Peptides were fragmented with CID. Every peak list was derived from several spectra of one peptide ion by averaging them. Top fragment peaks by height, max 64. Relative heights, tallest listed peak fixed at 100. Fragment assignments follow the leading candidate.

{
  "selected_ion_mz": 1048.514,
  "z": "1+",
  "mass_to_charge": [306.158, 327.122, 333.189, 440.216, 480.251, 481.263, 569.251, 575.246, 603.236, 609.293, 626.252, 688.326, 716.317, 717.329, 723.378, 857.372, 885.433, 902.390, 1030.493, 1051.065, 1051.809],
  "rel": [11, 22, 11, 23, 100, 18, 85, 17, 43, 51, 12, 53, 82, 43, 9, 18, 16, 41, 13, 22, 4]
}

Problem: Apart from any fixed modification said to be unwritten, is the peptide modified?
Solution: No, nothing to report.

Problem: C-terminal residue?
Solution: K, lysine.

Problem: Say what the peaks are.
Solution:
mz,ion
327.122,b2
333.189,y2
440.216,b3
480.251,y3
481.263,y3+i
569.251,b4
609.293,y4
688.326,a5
716.317,b5
717.329,b5+i
885.433,y6
902.390,b6
1030.493,p-H2O

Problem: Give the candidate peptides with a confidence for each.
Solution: YYIEFWK (near certain, 99%)

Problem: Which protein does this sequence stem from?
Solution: Phosphoenolpyruvate carboxylase 1 (PEP1, P04711), residues 357 to 363.

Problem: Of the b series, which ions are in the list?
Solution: b2, b3, b4, b5 and b6.